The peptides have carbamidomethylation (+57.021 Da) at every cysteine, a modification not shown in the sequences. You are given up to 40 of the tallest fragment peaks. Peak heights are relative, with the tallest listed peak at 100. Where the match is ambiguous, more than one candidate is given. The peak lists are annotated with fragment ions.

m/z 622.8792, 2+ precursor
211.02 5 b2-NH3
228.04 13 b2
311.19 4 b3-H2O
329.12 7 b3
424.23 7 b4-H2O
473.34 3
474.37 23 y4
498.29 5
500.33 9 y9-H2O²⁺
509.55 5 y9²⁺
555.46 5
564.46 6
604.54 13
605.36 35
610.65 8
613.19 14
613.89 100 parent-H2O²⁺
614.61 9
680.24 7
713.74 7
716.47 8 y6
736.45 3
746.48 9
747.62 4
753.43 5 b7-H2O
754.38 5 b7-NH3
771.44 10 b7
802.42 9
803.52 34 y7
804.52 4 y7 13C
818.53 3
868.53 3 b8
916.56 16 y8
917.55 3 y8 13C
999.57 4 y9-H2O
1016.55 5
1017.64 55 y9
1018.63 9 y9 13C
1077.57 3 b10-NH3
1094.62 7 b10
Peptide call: VQTLSNQPLLK[Label:2H(4)] - 99%
PTMs: a SILAC label on K11; Formula: C55H93[2H]4N15O17; Calculated monoisotopic mass: 1243.7438 Da; Explained intensity: 70%; Cleavages seen: 7 of 10; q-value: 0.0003; Precursor neutral mass: 1243.744 Da; Residues the ladder does not order: V1-Q2, N6-Q7

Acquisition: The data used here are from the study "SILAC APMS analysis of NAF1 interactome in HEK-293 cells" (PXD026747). Sample: Homo sapiens. Proteins were subjected to digestion with trypsin. The spectra were recorded on LTQ Orbitrap Elite. Fragments were measured at unit resolution, so match them within 0.5 m/z.